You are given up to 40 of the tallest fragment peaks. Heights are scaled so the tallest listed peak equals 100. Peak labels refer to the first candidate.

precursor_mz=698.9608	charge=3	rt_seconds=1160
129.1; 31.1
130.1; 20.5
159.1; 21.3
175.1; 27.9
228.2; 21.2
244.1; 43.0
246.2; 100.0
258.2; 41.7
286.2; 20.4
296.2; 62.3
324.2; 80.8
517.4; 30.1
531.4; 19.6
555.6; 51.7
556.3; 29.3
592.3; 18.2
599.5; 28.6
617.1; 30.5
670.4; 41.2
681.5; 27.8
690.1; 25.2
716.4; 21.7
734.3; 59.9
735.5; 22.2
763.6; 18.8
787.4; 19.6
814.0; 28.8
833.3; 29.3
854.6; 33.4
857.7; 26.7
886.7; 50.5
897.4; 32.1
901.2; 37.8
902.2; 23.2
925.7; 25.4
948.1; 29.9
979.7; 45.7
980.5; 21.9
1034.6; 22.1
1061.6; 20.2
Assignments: 175.1 = y1 +R | 246.2 = y2 +A | 734.3 = y6 | 897.4 = y7 +Y | 1034.6 = y8 +H | 857.7 = y15 2+ | 886.7 = y16 2+ +G | 979.7 = y17 2+ +W | 324.2 = b2 +HW | 1061.6 = b10 | 531.4 = b10 2+ | 681.5 = b12 2+ +HY | 925.7 = b16 2+ | 228.2 = y2-H2O | 716.4 = y6-H2O | 296.2 = a2 | 159.1 = W immonium | 735.5 = y6 M+1
Assignment: HWGAGWDGGHHYPEM(ox)DAR, 0.90
PTMs: oxidation on M15
Formula: C92H119N29O27S
Share of listed intensity explained: 51%
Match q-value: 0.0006
Taxon: Homo sapiens
Measured neutral mass: 2093.861 Da
Stretches of unproven order: A4-H10, P13-D16

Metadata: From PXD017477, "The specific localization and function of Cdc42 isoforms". Sampled organism(s): Homo sapiens. Conditions of this sample: strain: HEK; material: cell lysate; extract: GFP-Trap immunoprecipitation, on-bead trypsin/LysC digest; time: 2 days after transfection. Digestion of the proteins employed trypsin. The instrument was Orbitrap Fusion, and the fragmentation method was HCD. Fragment m/z values are accurate only to about 0.5.